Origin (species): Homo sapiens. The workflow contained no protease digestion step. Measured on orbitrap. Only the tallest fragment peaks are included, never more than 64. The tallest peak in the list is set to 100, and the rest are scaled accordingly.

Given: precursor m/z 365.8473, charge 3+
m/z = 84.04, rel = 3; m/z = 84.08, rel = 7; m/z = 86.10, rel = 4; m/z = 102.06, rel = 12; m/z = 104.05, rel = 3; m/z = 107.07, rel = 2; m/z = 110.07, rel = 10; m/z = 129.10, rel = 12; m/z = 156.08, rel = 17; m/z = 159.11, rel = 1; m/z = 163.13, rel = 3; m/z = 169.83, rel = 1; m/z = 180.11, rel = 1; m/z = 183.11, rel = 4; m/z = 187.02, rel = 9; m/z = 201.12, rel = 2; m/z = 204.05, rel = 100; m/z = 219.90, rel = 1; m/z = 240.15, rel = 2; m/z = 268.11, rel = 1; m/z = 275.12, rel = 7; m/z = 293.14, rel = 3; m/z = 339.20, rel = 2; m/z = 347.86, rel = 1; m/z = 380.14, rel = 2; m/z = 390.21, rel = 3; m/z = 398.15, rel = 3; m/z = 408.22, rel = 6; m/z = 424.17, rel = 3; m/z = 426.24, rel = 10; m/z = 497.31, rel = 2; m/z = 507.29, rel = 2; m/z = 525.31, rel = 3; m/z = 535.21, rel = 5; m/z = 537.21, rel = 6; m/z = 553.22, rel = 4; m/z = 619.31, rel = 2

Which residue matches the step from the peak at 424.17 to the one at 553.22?
The gap amounts to 129.05; the matching residue is glutamate (E) at residue mass 129.04.

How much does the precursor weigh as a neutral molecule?
Neutral mass: 1094.520 Da; formula: (m/z − 1.00728) × 3.

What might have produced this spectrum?
EVKSVEMHH
P(correct): 99%
Close rivals: none

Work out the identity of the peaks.
| m/z | ion |
|---|---|
| 84.08 | imm K-NH3 |
| 102.06 | a1 |
| 104.05 | imm M |
| 110.07 | imm H |
| 156.08 | y1 |
| 201.12 | a2 |
| 268.11 | y4-H2O^2 |
| 275.12 | y2-H2O |
| 293.14 | y2 |
| 339.20 | b3-H2O |
| 380.14 | internal EMH-H2O |
| 398.15 | internal EMH |
| 424.17 | y3 |
| 426.24 | b4-H2O |
| 525.31 | b5-H2O |
| 535.21 | y4-H2O |
| 553.22 | y4 |

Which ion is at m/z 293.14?
mz=293.14; ion=y2; description=the last 2 residues (HH), charge 1+

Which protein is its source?
Elongation factor 1-alpha 1 (EEF1A1, P68104), residues 288 to 296; number of other genes with the same peptide: 2.

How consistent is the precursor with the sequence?
The calculated value is m/z 365.8466, and the resulting error is +2.0 ppm.

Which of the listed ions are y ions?
y1, y2, y3 and y4.